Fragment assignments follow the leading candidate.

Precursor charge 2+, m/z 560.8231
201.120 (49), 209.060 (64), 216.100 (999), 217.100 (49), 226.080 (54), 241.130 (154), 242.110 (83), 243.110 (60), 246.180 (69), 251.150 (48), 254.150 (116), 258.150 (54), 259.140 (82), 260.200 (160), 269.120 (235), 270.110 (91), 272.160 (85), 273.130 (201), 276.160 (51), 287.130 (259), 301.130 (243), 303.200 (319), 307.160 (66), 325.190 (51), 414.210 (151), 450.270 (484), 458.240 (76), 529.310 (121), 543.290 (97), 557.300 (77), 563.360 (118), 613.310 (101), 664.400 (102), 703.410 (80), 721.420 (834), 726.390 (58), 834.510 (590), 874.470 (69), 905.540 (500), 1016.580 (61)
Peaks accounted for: 246.180 (y2), 303.200 (y3), 450.270 (y4), 563.360 (y5), 664.400 (y6), 721.420 (y7), 834.510 (y8), 905.540 (y9), 216.100 (b2), 287.130 (b3), 703.410 (y7-H2O), 269.120 (b3-H2O), 270.110 (b3-NH3), 259.140 (a3), 254.150 (internal-LGT-H2O), 272.160 (internal-LGT)
Peptide: NTALGTIFGVK [99%]
Modifications: none; Elemental formula: C51H85N13O15; Mass error: +2.5 ppm; Matched intensity: 69%; Order not shown by the fragments: N1-T2, V10-K11

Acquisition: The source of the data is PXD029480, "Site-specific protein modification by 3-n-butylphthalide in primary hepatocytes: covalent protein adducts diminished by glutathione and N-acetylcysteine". The sample was sourced from Rattus norvegicus. Primary rat hepatocyte proteins digested and analysed by LC-MS/MS on a Q Exactive HF-X to identify 3-OH-NBP-modified Cys, Lys and Ser sites. Protease used: trypsin. Data acquired on Q Exactive HF-X.